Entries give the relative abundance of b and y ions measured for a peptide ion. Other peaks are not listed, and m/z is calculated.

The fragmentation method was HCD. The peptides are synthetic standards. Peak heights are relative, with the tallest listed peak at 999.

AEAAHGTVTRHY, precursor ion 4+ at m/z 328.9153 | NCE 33
```text
m/z:182.081 i:370 ann:y1
m/z:201.087 i:200 ann:b2
m/z:288.648 i:40 ann:y4++
m/z:319.140 i:430 ann:y2
m/z:324.167 i:460 ann:y8+++
m/z:338.182 i:110 ann:y5++
m/z:347.846 i:90 ann:y9+++
m/z:371.525 i:30 ann:y10+++
m/z:388.706 i:70 ann:y6++
m/z:417.217 i:270 ann:y7++
m/z:475.241 i:250 ann:y3
m/z:485.746 i:320 ann:y8++
m/z:576.289 i:999 ann:y4
m/z:675.357 i:400 ann:y5
m/z:776.405 i:180 ann:y6
m/z:833.426 i:759 ann:y7
```

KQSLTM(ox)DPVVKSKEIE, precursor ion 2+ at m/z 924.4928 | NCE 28
```text
m/z:518.282 i:71 ann:y4
m/z:605.314 i:214 ann:y5
m/z:729.903 i:285 ann:b13++
m/z:733.409 i:214 ann:y6
m/z:794.424 i:500 ann:b14++
m/z:820.387 i:571 ann:b7
m/z:850.966 i:999 ann:b15++
m/z:860.445 i:143 ann:y15++
m/z:1028.599 i:571 ann:y9
m/z:1115.577 i:285 ann:b10
m/z:1243.672 i:71 ann:b11
```

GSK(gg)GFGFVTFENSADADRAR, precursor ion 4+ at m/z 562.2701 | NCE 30
```text
m/z:175.119 i:20 ann:y1
m/z:201.632 i:10 ann:y3++
m/z:246.156 i:10 ann:y2
m/z:294.664 i:50 ann:y5++
m/z:387.199 i:20 ann:b3
m/z:387.696 i:20 ann:y7++
m/z:398.193 i:10 ann:b7++
m/z:402.257 i:40 ann:y3
m/z:417.862 i:20 ann:y11+++
m/z:431.212 i:40 ann:y8++
m/z:444.220 i:10 ann:b4
m/z:451.544 i:20 ann:y12+++
m/z:488.234 i:210 ann:y9++
m/z:498.251 i:20 ann:b9++
m/z:552.755 i:380 ann:y10++
m/z:588.321 i:30 ann:y5
m/z:591.289 i:40 ann:b5
m/z:626.289 i:519 ann:y11++
m/z:648.310 i:60 ann:b6
m/z:676.813 i:999 ann:y12++
m/z:693.328 i:10 ann:b12++
m/z:726.347 i:160 ann:y13++
m/z:795.378 i:200 ann:b7
m/z:828.392 i:20 ann:y15++
m/z:894.447 i:40 ann:b8
m/z:995.495 i:10 ann:b9
```

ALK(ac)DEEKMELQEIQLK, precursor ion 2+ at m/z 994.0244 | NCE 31
```text
m/z:147.113 i:529 ann:y1
m/z:185.128 i:180 ann:b2
m/z:260.197 i:829 ann:y2
m/z:355.234 i:829 ann:b3
m/z:388.255 i:999 ann:y3
m/z:470.261 i:180 ann:b4
m/z:501.340 i:559 ann:y4
m/z:558.766 i:220 ann:b9++
m/z:630.382 i:290 ann:y5
m/z:679.337 i:659 ann:b11++
m/z:728.346 i:519 ann:b6
m/z:743.858 i:829 ann:b12++
m/z:758.441 i:230 ann:y6
m/z:901.964 i:789 ann:y14++
m/z:987.482 i:220 ann:b8
m/z:1000.567 i:290 ann:y8
m/z:1116.524 i:679 ann:b9
m/z:1131.608 i:659 ann:y9
m/z:1229.608 i:450 ann:b10
m/z:1259.703 i:519 ann:y10
m/z:1486.709 i:250 ann:b12
m/z:1632.815 i:250 ann:y13
```

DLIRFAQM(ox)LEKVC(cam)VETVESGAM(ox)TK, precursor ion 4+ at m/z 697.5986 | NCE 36
```text
m/z:147.113 i:500 ann:y1
m/z:229.118 i:458 ann:b2
m/z:248.160 i:229 ann:y2
m/z:262.131 i:73 ann:y5++
m/z:305.647 i:73 ann:y6++
m/z:342.202 i:62 ann:b3
m/z:395.196 i:156 ann:y3
m/z:419.702 i:62 ann:y8++
m/z:422.737 i:94 ann:b7++
m/z:466.233 i:125 ann:y4
m/z:496.255 i:219 ann:b8++
m/z:498.303 i:114 ann:b4
m/z:523.254 i:531 ann:y5
m/z:610.286 i:999 ann:y6
m/z:617.318 i:104 ann:b10++
m/z:645.372 i:125 ann:b5
m/z:650.666 i:104 ann:b16+++
m/z:681.366 i:62 ann:b11++
m/z:716.409 i:229 ann:b6
m/z:730.900 i:219 ann:b12++
m/z:739.329 i:999 ann:y7
m/z:810.915 i:354 ann:b13++
m/z:838.398 i:281 ann:y8
m/z:844.468 i:250 ann:b7
m/z:860.450 i:187 ann:b14++
m/z:924.971 i:187 ann:b15++
m/z:939.445 i:135 ann:y9
m/z:975.495 i:114 ann:b16++
m/z:991.503 i:156 ann:b8
m/z:1104.587 i:146 ann:b9
m/z:1233.630 i:219 ann:b10
```

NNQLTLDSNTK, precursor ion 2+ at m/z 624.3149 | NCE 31
```text
m/z:147.113 i:48 ann:y1
m/z:229.093 i:349 ann:b2
m/z:248.160 i:48 ann:y2
m/z:357.152 i:507 ann:b3
m/z:362.203 i:48 ann:y3
m/z:389.701 i:16 ann:y7++
m/z:449.235 i:238 ann:y4
m/z:470.236 i:127 ann:b4
m/z:564.262 i:380 ann:y5
m/z:567.293 i:16 ann:y10++
m/z:571.283 i:16 ann:b5
m/z:677.346 i:380 ann:y6
m/z:778.394 i:999 ann:y7
m/z:891.478 i:619 ann:y8
m/z:1019.537 i:174 ann:y9
```

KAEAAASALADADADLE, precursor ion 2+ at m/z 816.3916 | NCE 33
```text
m/z:148.060 i:440 ann:y1
m/z:200.139 i:70 ann:b2
m/z:261.145 i:839 ann:y2
m/z:329.182 i:140 ann:b3
m/z:350.685 i:130 ann:b8++
m/z:376.171 i:70 ann:y3
m/z:400.219 i:200 ann:b4
m/z:407.227 i:340 ann:b9++
m/z:442.745 i:230 ann:b10++
m/z:447.209 i:30 ann:y4
m/z:471.256 i:350 ann:b5
m/z:500.259 i:320 ann:b11++
m/z:535.777 i:120 ann:b12++
m/z:542.293 i:529 ann:b6
m/z:593.291 i:130 ann:b13++
m/z:628.810 i:40 ann:b14++
m/z:629.325 i:290 ann:b7
m/z:633.273 i:10 ann:y6
m/z:686.323 i:40 ann:b15++
m/z:700.362 i:999 ann:b8
m/z:813.446 i:939 ann:b9
m/z:819.337 i:20 ann:y8
m/z:884.484 i:569 ann:b10
m/z:999.511 i:480 ann:b11
m/z:1070.548 i:170 ann:b12
m/z:1185.575 i:190 ann:b13
m/z:1256.612 i:90 ann:b14
m/z:1371.639 i:549 ann:b15
```

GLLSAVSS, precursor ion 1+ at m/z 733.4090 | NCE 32
```text
m/z:171.113 i:599 ann:b2
m/z:193.082 i:360 ann:y2
m/z:284.197 i:799 ann:b3
m/z:292.150 i:140 ann:y3
m/z:371.229 i:719 ann:b4
m/z:442.266 i:999 ann:b5
m/z:450.219 i:60 ann:y5
m/z:541.334 i:380 ann:b6
m/z:563.304 i:80 ann:y6
m/z:628.366 i:100 ann:b7
```

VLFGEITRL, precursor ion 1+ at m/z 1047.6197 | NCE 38
```text
m/z:213.160 i:999 ann:b2
m/z:288.203 i:240 ann:y2
m/z:360.228 i:250 ann:b3
m/z:389.251 i:659 ann:y3
m/z:417.250 i:340 ann:b4
m/z:502.335 i:460 ann:y4
m/z:546.292 i:739 ann:b5
m/z:631.377 i:160 ann:y5
m/z:835.467 i:140 ann:y7
m/z:916.525 i:360 ann:b8
```

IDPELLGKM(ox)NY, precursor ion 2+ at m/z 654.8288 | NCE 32
```text
m/z:182.081 i:170 ann:y1
m/z:229.118 i:340 ann:b2
m/z:296.124 i:80 ann:y2
m/z:326.171 i:70 ann:b3
m/z:427.726 i:40 ann:y7++
m/z:443.159 i:210 ann:y3
m/z:455.214 i:300 ann:b4
m/z:540.773 i:999 ann:y9++
m/z:568.298 i:280 ann:b5
m/z:571.254 i:160 ann:y4
m/z:598.287 i:20 ann:y10++
m/z:628.276 i:839 ann:y5
m/z:681.382 i:100 ann:b6
m/z:738.403 i:20 ann:b7
m/z:741.360 i:609 ann:y6
m/z:854.444 i:549 ann:y7
m/z:983.487 i:160 ann:y8
m/z:1013.534 i:20 ann:b9
m/z:1080.539 i:220 ann:y9
m/z:1195.566 i:30 ann:y10
```

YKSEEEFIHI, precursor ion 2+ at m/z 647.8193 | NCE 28
```text
m/z:132.102 i:50 ann:y1
m/z:269.161 i:689 ann:y2
m/z:292.166 i:460 ann:b2
m/z:379.198 i:70 ann:b3
m/z:382.245 i:90 ann:y3
m/z:508.240 i:30 ann:b4
m/z:529.313 i:70 ann:y4
m/z:566.288 i:320 ann:y9++
m/z:582.272 i:230 ann:b9++
m/z:637.283 i:30 ann:b5
m/z:658.356 i:60 ann:y5
m/z:766.325 i:40 ann:b6
m/z:787.398 i:110 ann:y6
m/z:913.394 i:80 ann:b7
m/z:916.441 i:120 ann:y7
m/z:1003.473 i:999 ann:y8
m/z:1026.478 i:220 ann:b8
m/z:1131.568 i:30 ann:y9
m/z:1163.537 i:30 ann:b9
```

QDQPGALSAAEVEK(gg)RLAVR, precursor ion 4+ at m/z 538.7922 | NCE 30
```text
m/z:175.119 i:30 ann:y1
m/z:244.093 i:50 ann:b2
m/z:372.151 i:80 ann:b3
m/z:428.777 i:60 ann:y6++
m/z:428.918 i:40 ann:y10+++
m/z:452.597 i:20 ann:y11+++
m/z:469.204 i:20 ann:b4
m/z:481.607 i:30 ann:y12+++
m/z:493.299 i:70 ann:y7++
m/z:519.302 i:20 ann:y13+++
m/z:526.226 i:50 ann:b5
m/z:542.833 i:210 ann:y8++
m/z:594.339 i:190 ann:y16+++
m/z:597.263 i:240 ann:b6
m/z:607.354 i:350 ann:y9++
m/z:642.873 i:679 ann:y10++
m/z:678.391 i:480 ann:y11++
m/z:710.347 i:50 ann:b7
m/z:721.907 i:999 ann:y12++
m/z:778.449 i:120 ann:y13++
m/z:797.379 i:20 ann:b8
m/z:813.968 i:30 ann:y14++
m/z:842.479 i:70 ann:y15++
m/z:868.416 i:10 ann:b9
m/z:891.005 i:20 ann:y16++
```

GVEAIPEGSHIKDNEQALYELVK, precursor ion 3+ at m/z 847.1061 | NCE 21
```text
m/z:157.097 i:54 ann:b2
m/z:286.140 i:54 ann:b3
m/z:357.177 i:324 ann:b4
m/z:470.261 i:297 ann:b5
m/z:1035.529 i:999 ann:y18++
m/z:1092.071 i:81 ann:y19++
m/z:1092.594 i:81 ann:y9
m/z:1127.589 i:54 ann:y20++
m/z:1192.111 i:27 ann:y21++
```

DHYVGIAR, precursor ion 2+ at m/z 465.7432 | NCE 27
```text
m/z:175.119 i:90 ann:y1
m/z:246.156 i:30 ann:y2
m/z:253.093 i:999 ann:b2
m/z:359.240 i:20 ann:y3
m/z:408.230 i:300 ann:y7++
m/z:416.156 i:380 ann:b3
m/z:416.262 i:360 ann:y4
m/z:515.225 i:60 ann:b4
m/z:515.330 i:549 ann:y5
m/z:572.246 i:20 ann:b5
m/z:678.393 i:929 ann:y6
m/z:685.330 i:20 ann:b6
```